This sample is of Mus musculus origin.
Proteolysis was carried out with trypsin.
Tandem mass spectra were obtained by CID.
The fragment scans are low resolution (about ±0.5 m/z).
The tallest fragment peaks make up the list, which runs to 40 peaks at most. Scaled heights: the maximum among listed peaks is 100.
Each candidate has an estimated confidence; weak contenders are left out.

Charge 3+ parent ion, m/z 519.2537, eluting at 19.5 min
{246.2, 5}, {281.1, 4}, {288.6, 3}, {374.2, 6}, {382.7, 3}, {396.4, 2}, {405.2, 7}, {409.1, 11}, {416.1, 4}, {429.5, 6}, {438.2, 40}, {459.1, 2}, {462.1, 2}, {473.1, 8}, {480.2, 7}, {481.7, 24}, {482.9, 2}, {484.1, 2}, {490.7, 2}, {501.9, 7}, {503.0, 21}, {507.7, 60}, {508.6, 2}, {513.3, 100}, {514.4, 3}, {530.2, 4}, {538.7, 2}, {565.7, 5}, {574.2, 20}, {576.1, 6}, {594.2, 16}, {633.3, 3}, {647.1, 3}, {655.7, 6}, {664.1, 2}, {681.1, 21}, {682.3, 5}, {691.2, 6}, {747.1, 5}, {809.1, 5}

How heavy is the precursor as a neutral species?
Multiplying (m/z − 1.00728) by 3 gives a neutral mass of 1554.739 Da.

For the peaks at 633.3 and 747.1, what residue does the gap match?
Delta = 113.8; match: asparagine (N) (residue mass 114.0).

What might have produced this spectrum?
  (+229.16)-SVC(+57.02)GNQSNAYAR (confident, 99%)

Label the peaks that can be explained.
246.2	y2
405.2	y7++
409.1	y3
416.1	b2
438.2	b6++
480.2	y4
481.7	b7++ or y9-H2O++
490.7	y9++
513.3	parent-H2O+++
574.2	b9++
594.2	y5
633.3	b4
655.7	b10++
681.1	y6
691.2	b11++
747.1	b5